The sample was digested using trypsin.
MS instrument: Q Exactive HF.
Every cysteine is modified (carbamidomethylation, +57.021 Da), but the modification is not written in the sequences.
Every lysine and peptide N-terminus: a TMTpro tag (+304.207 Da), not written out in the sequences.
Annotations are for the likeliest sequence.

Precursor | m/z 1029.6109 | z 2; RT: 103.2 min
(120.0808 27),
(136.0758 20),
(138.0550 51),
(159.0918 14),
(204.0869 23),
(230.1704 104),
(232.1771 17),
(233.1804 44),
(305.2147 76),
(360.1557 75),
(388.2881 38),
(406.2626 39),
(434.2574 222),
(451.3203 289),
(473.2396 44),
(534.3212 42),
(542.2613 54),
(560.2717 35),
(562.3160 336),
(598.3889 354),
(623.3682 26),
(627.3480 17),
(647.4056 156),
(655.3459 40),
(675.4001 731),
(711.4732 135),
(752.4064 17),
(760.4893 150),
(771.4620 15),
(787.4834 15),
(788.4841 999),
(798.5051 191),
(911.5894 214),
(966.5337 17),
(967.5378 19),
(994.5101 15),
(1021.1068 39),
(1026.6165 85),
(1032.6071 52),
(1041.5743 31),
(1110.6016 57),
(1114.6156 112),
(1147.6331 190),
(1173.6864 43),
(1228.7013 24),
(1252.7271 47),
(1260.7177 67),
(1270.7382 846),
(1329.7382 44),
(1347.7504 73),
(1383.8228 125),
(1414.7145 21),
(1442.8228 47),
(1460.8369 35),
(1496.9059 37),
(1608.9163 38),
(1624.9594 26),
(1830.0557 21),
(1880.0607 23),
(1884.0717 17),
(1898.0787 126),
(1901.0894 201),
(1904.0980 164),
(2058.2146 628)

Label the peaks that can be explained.
- 451.3203: y1
- 598.3889: y2
- 711.4732: y3
- 798.5051: y4
- 911.5894: y5
- 1026.6165: y6
- 1173.6864: y7
- 1270.7382: y8
- 1383.8228: y9
- 1496.9059: y10
- 1624.9594: y11
- 434.2574: b1
- 562.3160: b2
- 675.4001: b3
- 788.4841: b4
- 1032.6071: b6
- 1147.6331: b7
- 1260.7177: b8
- 1347.7504: b9
- 1460.8369: b10
- 1252.7271: y8-18
- 771.4620: b4-17
- 1329.7382: b9-18
- 1442.8228: b10-18
- 406.2626: a1
- 534.3212: a2
- 647.4056: a3
- 760.4893: a4
- 1021.1068: parent-17(2+)
- 2058.2146: parent
- 360.1557: int. PFD
- 473.2396: int. LPFD
- 560.2717: int. PFDLS
- 120.0808: F immonium
- 305.2147: cleaved tag

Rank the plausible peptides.
EQLLPFDLSIFK, 99%